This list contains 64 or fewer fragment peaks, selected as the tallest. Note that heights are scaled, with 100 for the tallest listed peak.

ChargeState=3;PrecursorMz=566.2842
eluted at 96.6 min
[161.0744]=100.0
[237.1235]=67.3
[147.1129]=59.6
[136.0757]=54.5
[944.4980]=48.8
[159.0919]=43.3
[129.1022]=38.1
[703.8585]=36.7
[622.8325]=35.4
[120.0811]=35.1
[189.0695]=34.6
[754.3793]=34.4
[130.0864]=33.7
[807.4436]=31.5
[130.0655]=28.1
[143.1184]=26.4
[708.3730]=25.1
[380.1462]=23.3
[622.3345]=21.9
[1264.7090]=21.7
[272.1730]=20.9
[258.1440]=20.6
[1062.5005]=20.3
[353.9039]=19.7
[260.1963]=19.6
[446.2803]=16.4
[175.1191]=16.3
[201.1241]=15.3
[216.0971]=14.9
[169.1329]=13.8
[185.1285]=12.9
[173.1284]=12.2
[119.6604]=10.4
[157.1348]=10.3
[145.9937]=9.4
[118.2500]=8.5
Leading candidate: none found
Neutral mass: 1695.831 Da

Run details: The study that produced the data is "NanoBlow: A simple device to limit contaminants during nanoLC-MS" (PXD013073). The sample analysed here came from Mus musculus. Sample details: material: brain tryptic digest; dose: 100 ng peptide injected. Digestion of the proteins employed trypsin. The mass spectrometer used was Q Exactive, with HCD as the fragmentation method.